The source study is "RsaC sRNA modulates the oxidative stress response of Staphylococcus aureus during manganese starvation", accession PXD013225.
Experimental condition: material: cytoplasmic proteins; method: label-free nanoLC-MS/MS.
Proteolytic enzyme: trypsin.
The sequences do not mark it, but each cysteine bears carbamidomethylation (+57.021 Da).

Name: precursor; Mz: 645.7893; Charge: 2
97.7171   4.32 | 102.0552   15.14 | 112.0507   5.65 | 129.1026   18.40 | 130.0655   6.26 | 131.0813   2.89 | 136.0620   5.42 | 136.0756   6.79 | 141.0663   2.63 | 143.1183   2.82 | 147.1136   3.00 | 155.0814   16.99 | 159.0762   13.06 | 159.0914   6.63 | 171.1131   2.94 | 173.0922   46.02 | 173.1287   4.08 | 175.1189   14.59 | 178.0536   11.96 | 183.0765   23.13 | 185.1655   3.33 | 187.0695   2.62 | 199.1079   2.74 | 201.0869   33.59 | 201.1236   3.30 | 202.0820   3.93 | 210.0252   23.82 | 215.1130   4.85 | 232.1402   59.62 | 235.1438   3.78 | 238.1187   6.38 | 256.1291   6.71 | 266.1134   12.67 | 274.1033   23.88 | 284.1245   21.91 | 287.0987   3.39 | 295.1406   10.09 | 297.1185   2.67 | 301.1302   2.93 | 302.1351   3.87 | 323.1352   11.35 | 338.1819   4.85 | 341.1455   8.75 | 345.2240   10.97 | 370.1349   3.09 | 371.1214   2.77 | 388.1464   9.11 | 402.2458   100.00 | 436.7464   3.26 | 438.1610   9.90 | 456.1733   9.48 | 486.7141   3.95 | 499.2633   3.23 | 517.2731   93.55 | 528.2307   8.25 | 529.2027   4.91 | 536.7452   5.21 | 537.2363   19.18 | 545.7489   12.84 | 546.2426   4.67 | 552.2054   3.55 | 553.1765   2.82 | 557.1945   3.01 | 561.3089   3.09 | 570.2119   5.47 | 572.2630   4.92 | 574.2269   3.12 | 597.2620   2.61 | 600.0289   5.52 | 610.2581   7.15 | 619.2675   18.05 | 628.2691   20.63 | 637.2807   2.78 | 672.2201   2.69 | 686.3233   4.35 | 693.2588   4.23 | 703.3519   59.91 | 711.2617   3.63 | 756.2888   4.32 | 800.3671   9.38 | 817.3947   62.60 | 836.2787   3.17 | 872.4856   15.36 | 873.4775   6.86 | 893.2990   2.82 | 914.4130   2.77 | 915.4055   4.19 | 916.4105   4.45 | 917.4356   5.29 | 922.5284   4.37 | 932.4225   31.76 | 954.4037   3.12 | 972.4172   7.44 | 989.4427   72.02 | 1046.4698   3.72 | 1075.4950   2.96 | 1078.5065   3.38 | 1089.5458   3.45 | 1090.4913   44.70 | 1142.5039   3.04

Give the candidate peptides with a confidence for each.
1) EATGDNWDGLGR	99%

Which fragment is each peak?
102.06 -> a(1) | 131.08 -> internal TG-CO | 141.07 -> internal TG-H2O | 143.12 -> internal GL-CO | 159.08 -> internal TG | 159.09 -> Imm-W | 171.11 -> internal GL | 173.09 -> a(2) | 175.12 -> y(1) | 183.08 -> b(2)-H2O | 201.09 -> b(2) | 215.11 -> y(2)-NH3 | 232.14 -> y(2) | 274.10 -> internal TGD | 284.12 -> b(3)-H2O | 287.10 -> internal GDN | 301.13 -> internal NW | 302.14 -> b(3) | 341.15 -> b(4)-H2O | 345.22 -> y(3) | 388.15 -> internal TGDN | 402.25 -> y(4) | 456.17 -> b(5)-H2O | 486.71 -> y(9)-NH3^2 | 499.26 -> y(5)-H2O | 517.27 -> y(5) | 536.75 -> y(10)-H2O^2 | 537.24 -> y(10)-NH3^2 | 545.75 -> y(10)^2 | 570.21 -> b(6)-H2O | 572.26 -> y(11)-H2O^2 | 637.28 -> p-NH3^2 | 686.32 -> y(6)-NH3 | 703.35 -> y(6) | 756.29 -> b(7)-H2O | 800.37 -> y(7)-NH3 | 817.39 -> y(7) | 914.41 -> y(8)-H2O | 932.42 -> y(8) | 972.42 -> y(9)-NH3 | 989.44 -> y(9) | 1090.49 -> y(10)

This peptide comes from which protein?
Probable quinol oxidase subunit 1 (qoxB, Q99V37), residues 522 to 533.

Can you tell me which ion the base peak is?
The peak at m/z 402.2458 is assigned to y(4), which represents the last 4 residues (GLGR), charge 1+.